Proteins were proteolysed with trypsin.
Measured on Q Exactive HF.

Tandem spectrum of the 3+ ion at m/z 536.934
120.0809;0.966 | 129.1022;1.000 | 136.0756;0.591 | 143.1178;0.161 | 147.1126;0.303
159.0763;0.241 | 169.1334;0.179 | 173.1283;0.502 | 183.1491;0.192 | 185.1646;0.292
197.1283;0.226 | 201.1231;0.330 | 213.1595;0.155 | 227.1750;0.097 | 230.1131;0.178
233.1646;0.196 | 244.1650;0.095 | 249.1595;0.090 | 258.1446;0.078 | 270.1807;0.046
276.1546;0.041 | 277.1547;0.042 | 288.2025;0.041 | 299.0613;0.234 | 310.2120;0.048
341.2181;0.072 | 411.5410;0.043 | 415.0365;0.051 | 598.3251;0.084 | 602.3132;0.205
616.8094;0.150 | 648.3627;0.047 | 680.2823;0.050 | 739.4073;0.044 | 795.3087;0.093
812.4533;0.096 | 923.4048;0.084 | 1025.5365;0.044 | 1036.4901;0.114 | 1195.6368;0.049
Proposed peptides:
#1 SAAFPVIKDC(cam)MVDR [0.99]
Modified residues: carbamidomethylation on C10
Molecular formula: C69H113N19O21S2
Cleavages seen: 7 of 13
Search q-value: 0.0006
What each peak is:
680.2823	y5+
795.3087	y6+
923.4048	y7+
1036.4901	y8+
616.8094	y10++
159.0763	b2+
230.1131	b3+
310.2120	int. PVI
120.0809	F immonium